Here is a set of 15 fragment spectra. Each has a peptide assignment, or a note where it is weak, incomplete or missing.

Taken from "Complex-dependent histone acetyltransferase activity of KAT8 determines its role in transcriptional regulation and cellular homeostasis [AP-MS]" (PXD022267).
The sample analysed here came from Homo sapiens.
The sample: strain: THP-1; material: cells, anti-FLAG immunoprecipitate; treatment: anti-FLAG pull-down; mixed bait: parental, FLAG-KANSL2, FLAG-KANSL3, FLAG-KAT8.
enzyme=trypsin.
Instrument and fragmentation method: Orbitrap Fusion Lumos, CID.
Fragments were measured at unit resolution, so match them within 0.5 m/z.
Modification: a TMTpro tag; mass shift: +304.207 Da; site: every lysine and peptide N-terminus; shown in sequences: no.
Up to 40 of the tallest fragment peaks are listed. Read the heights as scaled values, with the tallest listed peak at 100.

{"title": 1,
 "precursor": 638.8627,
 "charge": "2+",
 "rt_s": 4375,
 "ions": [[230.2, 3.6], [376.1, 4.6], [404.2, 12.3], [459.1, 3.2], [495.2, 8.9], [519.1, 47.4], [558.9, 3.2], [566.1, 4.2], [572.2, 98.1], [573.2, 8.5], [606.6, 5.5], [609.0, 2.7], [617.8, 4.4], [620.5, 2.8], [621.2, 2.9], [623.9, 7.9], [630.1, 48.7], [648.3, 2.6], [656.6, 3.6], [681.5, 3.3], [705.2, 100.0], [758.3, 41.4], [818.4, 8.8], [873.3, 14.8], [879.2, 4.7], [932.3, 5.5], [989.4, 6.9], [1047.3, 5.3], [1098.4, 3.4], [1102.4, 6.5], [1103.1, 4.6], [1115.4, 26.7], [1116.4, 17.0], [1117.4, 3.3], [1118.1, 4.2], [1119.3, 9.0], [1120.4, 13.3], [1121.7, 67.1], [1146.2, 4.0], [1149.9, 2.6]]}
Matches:
1. VDADINGLR - confident
PTMs: only the fixed ones
Precursor mass error: +0.1 ppm
Bonds covered: 7 of 8
Source protein: Keratin, type I cytoskeletal 9 (KRT9, P35527)
Residues: 253-261
Taxon: Homo sapiens
Precursor neutral mass: 1275.711 Da
Residues whose order the peaks leave open: A3-D4
Fragment matches: 459.1 [y4], 230.2 [y4(2+)], 572.2 [y5 +I], 758.3 [y7 +AD], 873.3 [y8 +D], 404.2 [b1 +V], 519.1 [b2 +D], 705.2 [b4 +AD], 818.4 [b5 +I], 932.3 [b6 +N], 989.4 [b7 +G], 1102.4 [b8 +L], 376.1 [a1], 630.1 [precursor-H2O(2+)], 573.2 [y5 M+1]

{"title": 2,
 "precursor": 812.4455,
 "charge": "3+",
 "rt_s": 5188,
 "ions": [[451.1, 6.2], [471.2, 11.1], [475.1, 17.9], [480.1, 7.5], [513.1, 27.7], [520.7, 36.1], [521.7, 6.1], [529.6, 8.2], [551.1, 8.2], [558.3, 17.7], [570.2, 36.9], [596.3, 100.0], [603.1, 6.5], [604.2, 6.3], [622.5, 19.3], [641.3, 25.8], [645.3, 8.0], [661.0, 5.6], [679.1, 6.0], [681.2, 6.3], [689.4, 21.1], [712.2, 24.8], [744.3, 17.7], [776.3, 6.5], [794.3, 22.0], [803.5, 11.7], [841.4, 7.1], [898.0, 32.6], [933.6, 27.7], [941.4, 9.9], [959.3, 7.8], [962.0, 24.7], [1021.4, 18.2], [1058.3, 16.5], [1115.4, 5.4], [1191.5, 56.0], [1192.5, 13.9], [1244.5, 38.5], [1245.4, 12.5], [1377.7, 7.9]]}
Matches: not identified
Precursor neutral mass: 2434.315 Da

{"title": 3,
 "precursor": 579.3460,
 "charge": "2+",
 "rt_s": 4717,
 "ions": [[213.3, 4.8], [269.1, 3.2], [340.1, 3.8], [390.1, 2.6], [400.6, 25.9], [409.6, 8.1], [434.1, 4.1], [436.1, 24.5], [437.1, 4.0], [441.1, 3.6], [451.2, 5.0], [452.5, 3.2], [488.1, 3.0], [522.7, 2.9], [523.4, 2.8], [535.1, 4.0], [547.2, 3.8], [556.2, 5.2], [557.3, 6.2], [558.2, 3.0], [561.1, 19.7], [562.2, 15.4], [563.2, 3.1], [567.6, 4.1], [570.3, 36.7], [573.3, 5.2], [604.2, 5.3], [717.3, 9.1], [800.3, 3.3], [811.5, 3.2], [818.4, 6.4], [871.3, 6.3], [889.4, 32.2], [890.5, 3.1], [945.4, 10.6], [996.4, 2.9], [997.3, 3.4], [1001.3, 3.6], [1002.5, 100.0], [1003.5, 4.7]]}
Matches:
1. ELGITALH - confident
PTMs: only the fixed ones
Precursor mass error: -0.2 ppm
Bonds covered: 7 of 7
Source protein: Small ribosomal subunit protein uS11 (RPS14, P62263)
Residues: 87-94
Taxon: Homo sapiens
Precursor neutral mass: 1156.677 Da
Residues whose order the peaks leave open: none
Fragment matches: 269.1 [y2 +LH], 340.1 [y3 +A], 441.1 [y4 +T], 434.1 [b1 +E], 547.2 [b2 +L], 604.2 [b3 +G], 717.3 [b4 +I], 818.4 [b5 +T], 889.4 [b6 +A], 1002.5 [b7 +L], 800.3 [b5-H2O], 871.3 [b6-H2O], 570.3 [precursor-H2O(2+)], 890.5 [b6 M+1], 1003.5 [b7 M+1]

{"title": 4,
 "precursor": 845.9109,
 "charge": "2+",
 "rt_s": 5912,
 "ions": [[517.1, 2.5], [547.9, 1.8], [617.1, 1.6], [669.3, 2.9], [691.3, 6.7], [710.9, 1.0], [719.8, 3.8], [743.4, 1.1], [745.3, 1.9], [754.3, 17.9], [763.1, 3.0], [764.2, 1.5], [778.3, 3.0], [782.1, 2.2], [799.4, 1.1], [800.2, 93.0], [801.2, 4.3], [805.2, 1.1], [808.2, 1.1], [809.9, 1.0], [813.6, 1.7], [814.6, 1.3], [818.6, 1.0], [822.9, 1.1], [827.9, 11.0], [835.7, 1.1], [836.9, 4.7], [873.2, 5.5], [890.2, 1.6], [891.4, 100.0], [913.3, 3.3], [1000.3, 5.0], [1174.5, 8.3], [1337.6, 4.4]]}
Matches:
1. DDGVSIPGEYTSF - probable
PTMs: only the fixed ones
Precursor mass error: +0.8 ppm
Bonds covered: 5 of 12
Source protein: Protein arginine N-methyltransferase 5 (PRMT5, O14744)
Residues: 459-471
Taxon: Homo sapiens
Precursor neutral mass: 1689.807 Da
Residues whose order the peaks leave open: D1-V4, P7-E9, T11-F13
Fragment matches: 800.2 [y7], 913.3 [y8 +I], 1000.3 [y9 +S], 691.3 [b4], 778.3 [b5 +S], 891.4 [b6 +I], 1174.5 [b9 +PGE], 1337.6 [b10 +Y], 873.2 [b6-H2O], 836.9 [precursor-H2O(2+)], 801.2 [y7 M+1]

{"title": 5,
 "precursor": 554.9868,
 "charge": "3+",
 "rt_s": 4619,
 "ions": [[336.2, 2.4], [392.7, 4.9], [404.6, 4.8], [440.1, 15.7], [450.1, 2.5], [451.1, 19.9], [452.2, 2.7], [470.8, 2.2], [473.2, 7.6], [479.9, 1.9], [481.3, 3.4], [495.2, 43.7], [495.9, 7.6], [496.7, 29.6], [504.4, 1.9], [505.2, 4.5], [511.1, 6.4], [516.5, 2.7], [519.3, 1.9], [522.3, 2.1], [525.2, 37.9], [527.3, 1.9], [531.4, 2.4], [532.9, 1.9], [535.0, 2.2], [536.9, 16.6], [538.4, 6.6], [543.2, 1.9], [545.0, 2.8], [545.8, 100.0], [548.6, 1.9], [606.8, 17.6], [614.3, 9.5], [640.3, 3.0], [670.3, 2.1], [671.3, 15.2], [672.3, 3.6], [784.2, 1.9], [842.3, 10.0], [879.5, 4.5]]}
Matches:
1. QNNFALGYK - probable
PTMs: only the fixed ones
Precursor mass error: -0.0 ppm
Bonds covered: 5 of 8
Source protein: Non-selective voltage-gated ion channel VDAC3 (VDAC3, Q9Y277)
Residues: 166-174
Taxon: Homo sapiens
Precursor neutral mass: 1661.939 Da
Residues whose order the peaks leave open: Q1-F4
Fragment matches: 451.1 [y1 +K], 614.3 [y2 +Y], 671.3 [y3 +G], 336.2 [y3(2+)], 392.7 [y4(2+) +L], 404.6 [b4(2+)], 879.5 [b5 +A], 440.1 [b5(2+)], 496.7 [b6(2+) +L], 525.2 [b7(2+) +G], 606.8 [b8(2+) +Y], 452.2 [y1 M+1], 672.3 [y3 M+1]

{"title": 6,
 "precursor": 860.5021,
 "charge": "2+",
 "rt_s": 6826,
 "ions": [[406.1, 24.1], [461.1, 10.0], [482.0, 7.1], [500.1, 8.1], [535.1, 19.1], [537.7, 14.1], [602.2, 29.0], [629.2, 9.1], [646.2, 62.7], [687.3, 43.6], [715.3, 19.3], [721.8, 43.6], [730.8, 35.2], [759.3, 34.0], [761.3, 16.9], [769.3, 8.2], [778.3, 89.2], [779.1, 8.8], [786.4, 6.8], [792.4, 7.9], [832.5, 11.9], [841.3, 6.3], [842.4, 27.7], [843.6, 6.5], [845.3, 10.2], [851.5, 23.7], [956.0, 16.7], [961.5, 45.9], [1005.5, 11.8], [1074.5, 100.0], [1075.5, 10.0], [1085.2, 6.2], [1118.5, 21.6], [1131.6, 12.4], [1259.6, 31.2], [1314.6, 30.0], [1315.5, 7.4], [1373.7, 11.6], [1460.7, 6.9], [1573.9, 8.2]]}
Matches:
1. TPVLFVIGQNSLQ - confident
PTMs: only the fixed ones
Precursor mass error: +0.3 ppm
Bonds covered: 10 of 12
Source protein: KAT8 regulatory NSL complex subunit 3 (KANSL3, Q9P2N6)
Residues: 398-410
Taxon: Homo sapiens
Precursor neutral mass: 1718.990 Da
Residues whose order the peaks leave open: P2-V3, F5-V6
Fragment matches: 461.1 [y4], 646.2 [y6 +GQ], 759.3 [y7 +I], 1005.5 [y9 +FV], 1118.5 [y10 +L], 1314.6 [y12 +PV], 406.1 [b1 +T], 602.2 [b3 +PV], 715.3 [b4 +L], 961.5 [b6 +FV], 1074.5 [b7 +I], 1131.6 [b8 +G], 1259.6 [b9 +Q], 1373.7 [b10 +N], 1460.7 [b11 +S], 1573.9 [b12 +L], 629.2 [y6-NH3], 841.3 [y8-NH3], 687.3 [a4], 851.5 [precursor-H2O(2+)], 1075.5 [b7 M+1], 1315.5 [y12 M+1]

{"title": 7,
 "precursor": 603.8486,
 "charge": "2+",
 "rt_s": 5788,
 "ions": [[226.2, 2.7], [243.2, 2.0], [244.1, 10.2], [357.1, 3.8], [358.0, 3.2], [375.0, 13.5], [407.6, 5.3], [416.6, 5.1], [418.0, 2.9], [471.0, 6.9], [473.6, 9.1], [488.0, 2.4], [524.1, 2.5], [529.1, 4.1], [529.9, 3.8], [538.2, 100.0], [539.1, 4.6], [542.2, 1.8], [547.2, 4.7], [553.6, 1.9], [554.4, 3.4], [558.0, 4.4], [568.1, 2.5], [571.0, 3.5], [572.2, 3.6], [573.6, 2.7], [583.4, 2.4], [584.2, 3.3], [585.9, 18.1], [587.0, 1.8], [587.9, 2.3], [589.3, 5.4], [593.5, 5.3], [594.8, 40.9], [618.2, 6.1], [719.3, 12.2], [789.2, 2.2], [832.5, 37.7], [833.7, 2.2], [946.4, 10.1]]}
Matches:
1. LEATINEL - confident
PTMs: only the fixed ones
Precursor mass error: -0.1 ppm
Bonds covered: 6 of 7
Source protein: Thioredoxin (TXN, P10599)
Residues: 97-104
Taxon: Homo sapiens
Precursor neutral mass: 1205.683 Da
Residues whose order the peaks leave open: E7-L8
Fragment matches: 375.0 [y3 +NEL], 589.3 [y5 +TI], 789.2 [y7 +EA], 547.2 [b2 +LE], 618.2 [b3 +A], 719.3 [b4 +T], 832.5 [b5 +I], 946.4 [b6 +N], 357.1 [y3-H2O], 471.0 [y4-NH3], 572.2 [y5-NH3], 594.8 [precursor-H2O(2+)]

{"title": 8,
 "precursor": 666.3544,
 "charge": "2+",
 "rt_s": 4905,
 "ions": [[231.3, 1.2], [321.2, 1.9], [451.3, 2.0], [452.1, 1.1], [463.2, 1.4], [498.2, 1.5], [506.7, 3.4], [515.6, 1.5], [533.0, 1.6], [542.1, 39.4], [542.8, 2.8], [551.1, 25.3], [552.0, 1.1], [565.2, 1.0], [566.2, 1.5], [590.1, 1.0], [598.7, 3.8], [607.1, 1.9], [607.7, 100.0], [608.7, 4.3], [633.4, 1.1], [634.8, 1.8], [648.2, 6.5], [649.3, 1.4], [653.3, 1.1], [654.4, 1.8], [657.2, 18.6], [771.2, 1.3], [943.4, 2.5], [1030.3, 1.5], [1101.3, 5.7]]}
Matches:
1. YESSTASALV - probable
PTMs: only the fixed ones
Precursor mass error: +0.1 ppm
Bonds covered: 3 of 9
Source protein: Small ribosomal subunit protein uS15 (RPS13, P62277)
Residues: 141-150
Taxon: Homo sapiens
Precursor neutral mass: 1330.694 Da
Residues whose order the peaks leave open: Y1-S3, S4-A6, S7-A8, L9-V10
Fragment matches: 648.2 [y7], 943.4 [b6], 1101.3 [b8 +SA], 657.2 [precursor-H2O(2+)], 649.3 [y7 M+1]

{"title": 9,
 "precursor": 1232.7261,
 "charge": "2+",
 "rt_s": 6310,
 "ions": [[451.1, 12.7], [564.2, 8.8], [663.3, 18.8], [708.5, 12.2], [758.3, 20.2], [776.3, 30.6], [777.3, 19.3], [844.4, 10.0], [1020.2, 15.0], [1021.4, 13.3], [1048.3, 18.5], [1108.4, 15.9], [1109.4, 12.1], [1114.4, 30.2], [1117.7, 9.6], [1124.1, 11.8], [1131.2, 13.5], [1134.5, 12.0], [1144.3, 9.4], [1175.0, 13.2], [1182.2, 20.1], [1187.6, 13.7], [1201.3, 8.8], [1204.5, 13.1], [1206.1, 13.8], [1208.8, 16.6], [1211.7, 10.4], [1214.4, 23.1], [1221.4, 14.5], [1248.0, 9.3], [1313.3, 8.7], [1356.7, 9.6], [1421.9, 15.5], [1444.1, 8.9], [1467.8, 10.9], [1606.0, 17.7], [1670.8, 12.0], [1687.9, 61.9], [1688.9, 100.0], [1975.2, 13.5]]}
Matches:
1. LASSLPGLAQISNQASGLK at M+1 - confident
PTMs: only the fixed ones
Bonds covered: 9 of 18
Source protein: KAT8 regulatory NSL complex subunit 3 (KANSL3, Q9P2N6)
Residues: 838-856
Taxon: Homo sapiens
Precursor neutral mass: 2463.438 Da (M+1 peak)
Residues whose order the peaks leave open: L1-A2, P6-A9, S12-A15, S16-G17
Fragment matches: 451.1 [y1 +K], 564.2 [y2 +L], 708.5 [y4 +SG], 1108.4 [y8], 1221.4 [y9 +I], 1687.9 [y14], 844.4 [y14(2+)], 1975.2 [y17 +SSL], 663.3 [b4], 776.3 [b5 +L], 1114.4 [b9], 1204.5 [y9-NH3], 1670.8 [y14-NH3], 758.3 [b5-H2O], 777.3 [b5 M+1], 1109.4 [y8 M+1]

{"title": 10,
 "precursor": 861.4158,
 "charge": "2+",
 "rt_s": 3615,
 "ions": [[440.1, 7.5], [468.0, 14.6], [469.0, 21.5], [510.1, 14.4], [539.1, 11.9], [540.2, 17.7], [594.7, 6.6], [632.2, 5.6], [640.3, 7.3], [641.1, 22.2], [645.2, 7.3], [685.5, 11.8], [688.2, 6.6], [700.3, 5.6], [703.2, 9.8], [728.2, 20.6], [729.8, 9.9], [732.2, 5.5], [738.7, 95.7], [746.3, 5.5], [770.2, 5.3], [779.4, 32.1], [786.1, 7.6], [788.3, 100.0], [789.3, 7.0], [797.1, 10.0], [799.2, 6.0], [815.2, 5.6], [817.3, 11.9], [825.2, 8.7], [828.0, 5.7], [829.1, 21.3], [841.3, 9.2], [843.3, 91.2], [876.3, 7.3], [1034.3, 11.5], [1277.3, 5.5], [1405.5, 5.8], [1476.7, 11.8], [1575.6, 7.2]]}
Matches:
1. PQDSGSSANEQAVQ - probable
PTMs: only the fixed ones
Precursor mass error: -1.1 ppm
Bonds covered: 8 of 13
Source protein: Elongin-B (ELOB, Q15370)
Residues: 105-118
Taxon: Homo sapiens
Precursor neutral mass: 1720.817 Da
Residues whose order the peaks leave open: P1-D3, G5-S6, S7-A8, N9-E10
Fragment matches: 688.2 [y6], 645.2 [b3 +PQD], 732.2 [b4 +S], 876.3 [b6 +GS], 1034.3 [b8 +SA], 1277.3 [b10 +NE], 1405.5 [b11 +Q], 1476.7 [b12 +A], 1575.6 [b13 +V]

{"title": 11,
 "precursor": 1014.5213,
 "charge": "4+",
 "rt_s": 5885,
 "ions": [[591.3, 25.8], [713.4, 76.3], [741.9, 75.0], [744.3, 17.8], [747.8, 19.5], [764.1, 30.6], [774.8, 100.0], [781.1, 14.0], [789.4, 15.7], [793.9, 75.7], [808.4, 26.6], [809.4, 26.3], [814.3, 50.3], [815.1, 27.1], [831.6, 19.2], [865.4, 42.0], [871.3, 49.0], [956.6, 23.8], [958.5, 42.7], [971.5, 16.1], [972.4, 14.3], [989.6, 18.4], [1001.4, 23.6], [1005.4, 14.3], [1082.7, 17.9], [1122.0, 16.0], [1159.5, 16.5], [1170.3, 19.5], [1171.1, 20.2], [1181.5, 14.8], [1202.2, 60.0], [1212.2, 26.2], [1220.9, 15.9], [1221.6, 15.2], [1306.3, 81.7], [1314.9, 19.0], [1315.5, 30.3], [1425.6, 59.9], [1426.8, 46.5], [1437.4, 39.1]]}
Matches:
1. RQHESTIESDVPIDVETVTSTPM[+15.9949]PLYDNQK at M+1 - probable
PTMs: oxidation on M23
Bonds covered: 13 of 29
Source protein: KAT8 regulatory NSL complex subunit 3 (KANSL3, Q9P2N6)
Residues: 66-95
Taxon: Homo sapiens
Precursor neutral mass: 4054.056 Da (M+1 peak)
Residues whose order the peaks leave open: R1-D10, P12-D14, V15-T17, P22-M23, P24-L25, D27-N28
Fragment matches: 808.4 [y4], 971.5 [y5 +Y], 1181.5 [y7 +PL], 591.3 [y7(2+)], 1425.6 [y9 +PM[+15.9949]], 713.4 [y9(2+)], 764.1 [y10(2+) +T], 744.3 [b10(2+)], 793.9 [b11(2+) +V], 956.6 [b14(2+) +PID], 747.8 [b17(3+) +VET], 1171.1 [b18(2+) +V], 781.1 [b18(3+)], 1220.9 [b19(2+) +T], 1315.5 [b21(2+) +ST], 1437.4 [b23(2+) +PM[+15.9949]], 1159.5 [b28(3+)], 1202.2 [b29(3+) +Q], 1212.2 [b19-H2O(2+)], 1306.3 [b21-H2O(2+)], 1426.8 [y9 M+1]

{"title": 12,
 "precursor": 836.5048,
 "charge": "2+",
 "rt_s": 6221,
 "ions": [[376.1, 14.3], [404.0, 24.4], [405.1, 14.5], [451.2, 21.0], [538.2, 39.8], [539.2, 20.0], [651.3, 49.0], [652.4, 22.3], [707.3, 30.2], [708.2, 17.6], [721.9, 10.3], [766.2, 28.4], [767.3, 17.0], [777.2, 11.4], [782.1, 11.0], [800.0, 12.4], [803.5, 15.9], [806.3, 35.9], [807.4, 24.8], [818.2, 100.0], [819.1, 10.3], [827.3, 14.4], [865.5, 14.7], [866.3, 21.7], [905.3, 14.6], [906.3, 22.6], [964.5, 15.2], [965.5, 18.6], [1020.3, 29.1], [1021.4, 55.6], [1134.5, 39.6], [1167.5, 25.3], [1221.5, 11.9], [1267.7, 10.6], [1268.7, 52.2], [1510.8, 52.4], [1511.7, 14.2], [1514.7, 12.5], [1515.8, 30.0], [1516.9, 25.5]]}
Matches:
1. VTCVVVDISK at M+1 - confident
PTMs: only the fixed ones
Bonds covered: 7 of 9
Precursor neutral mass: 1670.995 Da (M+1 peak)
Residues whose order the peaks leave open: T2-V4
Fragment matches: 451.2 [y1 +K], 538.2 [y2 +S], 651.3 [y3 +I], 766.2 [y4 +D], 865.5 [y5 +V], 964.5 [y6 +V], 1267.7 [y9 +TCV], 404.0 [b1 +V], 707.3 [b4 +TCV], 806.3 [b5 +V], 905.3 [b6 +V], 1020.3 [b7 +D], 376.1 [a1], 652.4 [y3 M+1], 708.2 [b4 M+1], 767.3 [y4 M+1]

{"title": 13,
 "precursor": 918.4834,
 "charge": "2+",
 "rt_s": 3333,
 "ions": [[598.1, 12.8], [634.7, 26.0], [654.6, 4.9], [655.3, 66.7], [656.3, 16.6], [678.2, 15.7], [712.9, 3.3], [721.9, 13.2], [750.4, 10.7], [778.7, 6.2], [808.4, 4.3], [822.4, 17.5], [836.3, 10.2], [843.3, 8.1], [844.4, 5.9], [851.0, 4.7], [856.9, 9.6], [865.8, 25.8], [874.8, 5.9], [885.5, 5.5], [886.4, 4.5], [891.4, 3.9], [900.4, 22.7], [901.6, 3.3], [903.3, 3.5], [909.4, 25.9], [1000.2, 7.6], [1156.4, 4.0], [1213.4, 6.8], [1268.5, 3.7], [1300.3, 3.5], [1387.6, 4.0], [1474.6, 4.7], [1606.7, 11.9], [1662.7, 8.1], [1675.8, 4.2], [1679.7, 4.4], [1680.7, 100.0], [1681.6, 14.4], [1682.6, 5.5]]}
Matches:
1. GSSSGGVKSSGGSSS - confident
PTMs: only the fixed ones
Precursor mass error: +0.3 ppm
Bonds covered: 13 of 14
Source protein: Keratin, type II cytoskeletal 1 (KRT1, P04264)
Residues: 617-631
Taxon: Homo sapiens
Precursor neutral mass: 1834.952 Da
Residues whose order the peaks leave open: G6-V7
Fragment matches: 1000.2 [y8], 1156.4 [y10 +GV], 1213.4 [y11 +G], 1300.3 [y12 +S], 1387.6 [y13 +S], 1474.6 [y14 +S], 836.3 [b7], 1268.5 [b8 +K], 634.7 [b8(2+)], 678.2 [b9(2+) +S], 721.9 [b10(2+) +S], 750.4 [b11(2+) +G], 778.7 [b12(2+) +G], 822.4 [b13(2+) +S], 865.8 [b14(2+) +S], 598.1 [y11-H2O(2+)], 808.4 [a7], 909.4 [precursor-H2O(2+)]

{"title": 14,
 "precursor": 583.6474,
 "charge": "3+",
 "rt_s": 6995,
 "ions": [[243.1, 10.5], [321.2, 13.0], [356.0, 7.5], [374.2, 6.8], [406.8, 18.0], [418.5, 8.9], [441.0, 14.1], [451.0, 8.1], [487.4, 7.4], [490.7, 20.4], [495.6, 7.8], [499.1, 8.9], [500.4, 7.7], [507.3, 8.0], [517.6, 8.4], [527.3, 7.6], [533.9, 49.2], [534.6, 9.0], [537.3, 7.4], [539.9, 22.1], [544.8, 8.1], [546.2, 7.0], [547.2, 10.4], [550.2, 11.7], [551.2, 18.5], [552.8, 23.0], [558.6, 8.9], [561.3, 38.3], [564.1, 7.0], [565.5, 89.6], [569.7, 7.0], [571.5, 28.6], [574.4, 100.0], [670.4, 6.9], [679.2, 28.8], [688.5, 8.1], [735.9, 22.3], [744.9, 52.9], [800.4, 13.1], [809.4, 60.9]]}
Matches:
1. ATYATSDFTLLEL - possible
Precursor neutral mass: 1747.920 Da
Fragment matches: 374.2 [y3 +LEL], 487.4 [y4 +L], 688.5 [b10(2+)], 744.9 [b11(2+) +L], 809.4 [b12(2+) +E], 243.1 [y2-H2O], 546.2 [y10-H2O(2+)], 735.9 [b11-H2O(2+)], 800.4 [b12-H2O(2+)]

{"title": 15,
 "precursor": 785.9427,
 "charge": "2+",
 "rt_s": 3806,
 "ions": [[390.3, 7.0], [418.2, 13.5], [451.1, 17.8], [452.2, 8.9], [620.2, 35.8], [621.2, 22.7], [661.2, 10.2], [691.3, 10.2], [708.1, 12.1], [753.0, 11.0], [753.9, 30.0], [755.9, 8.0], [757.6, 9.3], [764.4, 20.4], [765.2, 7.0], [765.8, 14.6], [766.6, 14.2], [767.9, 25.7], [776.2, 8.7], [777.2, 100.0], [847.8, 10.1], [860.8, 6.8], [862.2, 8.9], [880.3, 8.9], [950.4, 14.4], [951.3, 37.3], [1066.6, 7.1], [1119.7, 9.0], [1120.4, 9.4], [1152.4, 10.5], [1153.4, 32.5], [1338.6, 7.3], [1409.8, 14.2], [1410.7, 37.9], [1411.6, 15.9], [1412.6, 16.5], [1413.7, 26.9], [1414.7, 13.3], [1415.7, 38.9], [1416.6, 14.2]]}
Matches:
1. LSDANGQEK at M+1 - probable
PTMs: only the fixed ones
Bonds covered: 5 of 8
Source protein: Methylcytosine dioxygenase TET2 (TET2, Q6N021)
Residues: 1819-1827
Taxon: Homo sapiens
Precursor neutral mass: 1569.871 Da (M+1 peak)
Residues whose order the peaks leave open: S2-D3, N5-G6, Q7-E8
Fragment matches: 451.1 [y1 +K], 708.1 [y3 +QE], 950.4 [y6 +ANG], 1152.4 [y8 +SD], 418.2 [b1 +L], 620.2 [b3 +SD], 691.3 [b4 +A], 862.2 [b6 +NG], 390.3 [a1], 776.2 [precursor-H2O(2+)], 777.2 [precursor-NH3(2+)]